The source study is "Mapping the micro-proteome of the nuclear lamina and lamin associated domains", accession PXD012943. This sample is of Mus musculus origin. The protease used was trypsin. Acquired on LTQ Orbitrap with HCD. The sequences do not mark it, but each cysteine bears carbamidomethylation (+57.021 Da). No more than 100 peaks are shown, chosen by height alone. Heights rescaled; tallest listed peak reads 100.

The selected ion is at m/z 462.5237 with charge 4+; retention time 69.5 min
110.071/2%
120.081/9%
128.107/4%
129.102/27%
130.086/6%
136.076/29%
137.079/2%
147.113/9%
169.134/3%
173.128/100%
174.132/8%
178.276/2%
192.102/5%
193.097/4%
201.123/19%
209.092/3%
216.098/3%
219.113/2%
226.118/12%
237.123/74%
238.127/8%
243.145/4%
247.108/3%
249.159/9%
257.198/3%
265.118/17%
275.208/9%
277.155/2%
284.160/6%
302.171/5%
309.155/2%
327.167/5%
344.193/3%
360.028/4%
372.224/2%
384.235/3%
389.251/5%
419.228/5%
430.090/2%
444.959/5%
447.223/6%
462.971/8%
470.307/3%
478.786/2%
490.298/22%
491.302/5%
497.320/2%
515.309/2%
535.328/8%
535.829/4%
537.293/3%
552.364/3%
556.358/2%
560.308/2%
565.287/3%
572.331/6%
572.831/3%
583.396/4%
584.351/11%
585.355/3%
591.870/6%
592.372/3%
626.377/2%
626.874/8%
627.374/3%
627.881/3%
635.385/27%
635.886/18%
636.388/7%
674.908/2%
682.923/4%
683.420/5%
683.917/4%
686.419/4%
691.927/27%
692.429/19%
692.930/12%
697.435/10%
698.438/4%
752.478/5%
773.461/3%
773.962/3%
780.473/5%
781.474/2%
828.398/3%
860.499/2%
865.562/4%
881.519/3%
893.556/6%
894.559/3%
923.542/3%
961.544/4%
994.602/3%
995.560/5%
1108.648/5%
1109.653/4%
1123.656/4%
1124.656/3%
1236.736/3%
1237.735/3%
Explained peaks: 147.113 [y1], 275.208 [y2], 389.251 [y3], 490.298 [y4], 686.419 [y6], 478.786 [y8²⁺], 535.328 [y9²⁺], 591.870 [y10²⁺], 635.385 [y11²⁺], 691.927 [y12²⁺], 773.461 [y13²⁺], 201.123 [b2], 302.171 [b3], 129.102 [y1-H2O], 130.086 [y1-NH3], 257.198 [y2-H2O], 372.224 [y3-NH3], 626.377 [y11-H2O²⁺], 626.874 [y11-NH3²⁺], 682.923 [y12-H2O²⁺], 683.420 [y12-NH3²⁺], 284.160 [b3-H2O], 447.223 [b4-H2O], 560.308 [b5-H2O], 515.309 [b9-H2O²⁺], 173.128 [a2], 216.098 [internal TN], 237.123 [internal TY-CO], 243.145 [internal NK], 247.108 [internal TY-H2O], 249.159 [internal YL-CO], 265.118 [internal TY], 277.155 [internal YL], 344.193 [internal TNK], 384.235 [internal LRN], 470.307 [internal SILR], 497.320 [internal ILRN], 136.076 [imm Y], 137.079 [imm Y M+1], 174.132 [a2 M+1], 238.127 [internal TY-CO M+1], 491.302 [y4 M+1], 535.829 [y9²⁺ M+1], 592.372 [y10²⁺ M+1], 627.374 [y11-NH3²⁺ M+1], 627.881 [y11-NH3²⁺ M+2], 635.886 [y11²⁺ M+1], 636.388 [y11²⁺ M+2], 683.917 [y12-NH3²⁺ M+1], 692.429 [y12²⁺ M+1], 692.930 [y12²⁺ M+2], 773.962 [y13²⁺ M+1]
Suggested sequence: SLTYLSILRNPVTNKK
Confidence: secure
Mods: none; Chemical formula: C83H143N23O24; Calculated mass: 1846.0676 Da; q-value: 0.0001; Stretches of unproven order: S1-L2, R9-N10, P11-V12